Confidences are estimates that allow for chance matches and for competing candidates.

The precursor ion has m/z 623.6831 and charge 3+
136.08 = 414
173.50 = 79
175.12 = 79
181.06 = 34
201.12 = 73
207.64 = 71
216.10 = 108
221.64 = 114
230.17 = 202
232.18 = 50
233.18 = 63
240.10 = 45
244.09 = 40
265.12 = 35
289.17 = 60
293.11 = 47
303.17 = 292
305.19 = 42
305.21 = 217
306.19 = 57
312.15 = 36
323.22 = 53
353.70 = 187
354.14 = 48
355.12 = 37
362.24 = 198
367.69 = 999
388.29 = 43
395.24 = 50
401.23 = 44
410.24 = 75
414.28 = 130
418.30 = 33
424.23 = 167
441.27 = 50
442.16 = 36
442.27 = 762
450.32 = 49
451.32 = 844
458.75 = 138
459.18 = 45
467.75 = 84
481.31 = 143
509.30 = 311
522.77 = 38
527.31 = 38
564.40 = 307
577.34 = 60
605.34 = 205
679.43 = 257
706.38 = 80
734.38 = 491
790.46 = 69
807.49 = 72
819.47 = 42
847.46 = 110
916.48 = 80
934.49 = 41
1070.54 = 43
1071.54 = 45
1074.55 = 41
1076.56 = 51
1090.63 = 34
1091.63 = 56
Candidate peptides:
1) (+304.21)-HYEISQQDIK(+304.21) [0.99]
Mass error: -0.8 ppm; Intensity explained: 73%; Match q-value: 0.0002; Taxon: Rattus norvegicus; Measured neutral mass: 1868.027 Da; Order not shown by the fragments: none
Assignments: 367.69 b3++ | 451.32 y1+ | 442.27 b1+ | 734.38 b3+ | 136.08 immonium Y | 564.40 y2+ | 303.17 b2++ | 679.43 y3+ | 305.21 intact tag | 605.34 b2+ | 424.23 b4++ | 458.75 b5-H2O++ | 414.28 a1+ | 221.64 b1++ | 847.46 b4+ | 216.10 internal SQ | 467.75 b5++ | 916.48 b5-H2O+ | 706.38 a3+ | 201.12 internal IS | 807.49 y4+ | 790.46 y4-NH3+ | 577.34 a2+ | 395.24 y4-H2O++ | 293.11 internal YE | 459.18 internal SQQD | 819.47 a4+ | 934.49 b5+ | 244.09 internal QD | 522.77 b6-H2O++ | 265.12 internal YE-CO

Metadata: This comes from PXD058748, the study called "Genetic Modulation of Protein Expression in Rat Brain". organism=Rattus norvegicus. The sample: material: whole brain. Proteolysis: trypsin. MS2 spectra: HCD, acquired on Orbitrap Fusion.